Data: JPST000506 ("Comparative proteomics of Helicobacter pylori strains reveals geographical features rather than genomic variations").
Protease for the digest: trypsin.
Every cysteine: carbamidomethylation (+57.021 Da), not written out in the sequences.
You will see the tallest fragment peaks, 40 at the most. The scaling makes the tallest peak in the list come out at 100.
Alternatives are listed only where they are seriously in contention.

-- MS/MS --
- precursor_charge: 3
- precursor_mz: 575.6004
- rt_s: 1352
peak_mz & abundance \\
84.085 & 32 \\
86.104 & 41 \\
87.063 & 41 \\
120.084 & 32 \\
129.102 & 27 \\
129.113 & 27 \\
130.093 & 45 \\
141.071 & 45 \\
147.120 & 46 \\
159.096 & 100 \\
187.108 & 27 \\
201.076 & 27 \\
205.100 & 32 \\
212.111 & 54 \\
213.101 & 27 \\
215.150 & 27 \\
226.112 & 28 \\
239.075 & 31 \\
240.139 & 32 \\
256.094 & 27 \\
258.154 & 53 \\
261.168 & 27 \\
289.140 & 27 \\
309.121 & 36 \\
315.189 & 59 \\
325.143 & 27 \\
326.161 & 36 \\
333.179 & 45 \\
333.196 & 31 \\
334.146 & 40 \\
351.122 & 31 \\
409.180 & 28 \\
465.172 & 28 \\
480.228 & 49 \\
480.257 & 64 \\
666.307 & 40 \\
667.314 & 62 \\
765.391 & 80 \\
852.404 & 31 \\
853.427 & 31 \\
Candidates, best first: {"NASSTPNNSSVWFGEK": "90%"}
PTMs: none | Calculated mass: 1723.7802 Da | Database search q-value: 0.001 | Stretches of unproven order: N1-S9, G14-K16
Matched peaks: 120.084 = immonium F, 129.102 = y1-H2O, 256.094 = b3-NH3, 258.154 = y2-H2O, 325.143 = y5-NH3++, 333.179 = y3, 480.257 = y4, 666.307 = y5, 765.391 = y6, 852.404 = y7